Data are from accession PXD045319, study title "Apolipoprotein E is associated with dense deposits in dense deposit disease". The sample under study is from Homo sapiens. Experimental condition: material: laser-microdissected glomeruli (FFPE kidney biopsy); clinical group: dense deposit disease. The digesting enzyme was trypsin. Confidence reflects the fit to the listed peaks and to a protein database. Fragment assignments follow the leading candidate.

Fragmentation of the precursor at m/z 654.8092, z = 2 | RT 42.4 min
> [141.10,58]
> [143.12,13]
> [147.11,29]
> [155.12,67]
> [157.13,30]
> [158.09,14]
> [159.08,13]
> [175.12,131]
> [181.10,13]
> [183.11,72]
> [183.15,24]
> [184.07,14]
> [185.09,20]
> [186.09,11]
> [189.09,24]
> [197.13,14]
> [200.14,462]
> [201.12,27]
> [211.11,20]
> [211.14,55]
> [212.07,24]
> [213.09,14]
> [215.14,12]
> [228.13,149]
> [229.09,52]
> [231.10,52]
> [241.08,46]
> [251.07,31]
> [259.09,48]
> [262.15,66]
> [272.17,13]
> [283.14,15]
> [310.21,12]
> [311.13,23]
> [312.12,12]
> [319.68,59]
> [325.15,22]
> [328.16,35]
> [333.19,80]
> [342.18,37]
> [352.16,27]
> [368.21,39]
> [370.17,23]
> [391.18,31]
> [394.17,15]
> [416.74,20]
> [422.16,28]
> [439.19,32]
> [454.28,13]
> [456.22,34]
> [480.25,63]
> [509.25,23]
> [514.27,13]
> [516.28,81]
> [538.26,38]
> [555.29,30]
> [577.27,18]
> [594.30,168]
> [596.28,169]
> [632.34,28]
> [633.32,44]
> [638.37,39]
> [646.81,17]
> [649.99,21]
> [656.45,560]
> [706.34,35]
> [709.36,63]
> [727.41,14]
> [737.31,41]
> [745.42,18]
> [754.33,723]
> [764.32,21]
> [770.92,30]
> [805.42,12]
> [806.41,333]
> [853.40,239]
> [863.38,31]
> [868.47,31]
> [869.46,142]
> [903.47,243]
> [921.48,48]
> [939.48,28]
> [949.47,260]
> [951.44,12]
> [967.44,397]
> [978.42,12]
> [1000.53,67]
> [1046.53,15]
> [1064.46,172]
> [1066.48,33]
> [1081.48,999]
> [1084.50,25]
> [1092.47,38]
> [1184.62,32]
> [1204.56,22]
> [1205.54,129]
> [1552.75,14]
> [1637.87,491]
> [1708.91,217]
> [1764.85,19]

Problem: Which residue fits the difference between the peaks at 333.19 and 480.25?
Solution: Here the gap is 147.06, a match for phenylalanine (F) with its residue mass of 147.07.

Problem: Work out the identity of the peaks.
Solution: 1081.48 (y(9)), 754.33 (y(6)), 200.14 (a(2)), 967.44 (y(8)), 853.40 (y(7)), 1064.46 (y(9)-NH3), 594.30 (y(5)), 228.13 (b(2)), 175.12 (y(1)), 333.19 (y(3)), 262.15 (y(2)), 480.25 (y(4)), 229.09 (int. NN), 737.31 (y(6)-NH3), 538.26 (b(5)-NH3), 342.18 (b(3)), 328.16 (int. NNV), 456.22 (b(4)), 439.19 (b(4)-NH3), 555.29 (b(5)), 325.15 (b(3)-NH3), 211.11 (b(2)-NH3), 577.27 (y(5)-NH3), 158.09 (y(1)-NH3), 159.08 (int. AS)

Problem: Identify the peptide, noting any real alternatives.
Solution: NINNVC(+57.02)NFASR
Probability correct: 99%

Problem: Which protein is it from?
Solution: Collagen alpha-1(IV) chain (COL4A1, P02462), residues 1506 to 1516 (other genes whose proteins hold it: 1).

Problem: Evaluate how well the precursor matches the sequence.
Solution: Error -0.2 ppm vs. calculated m/z 654.8093.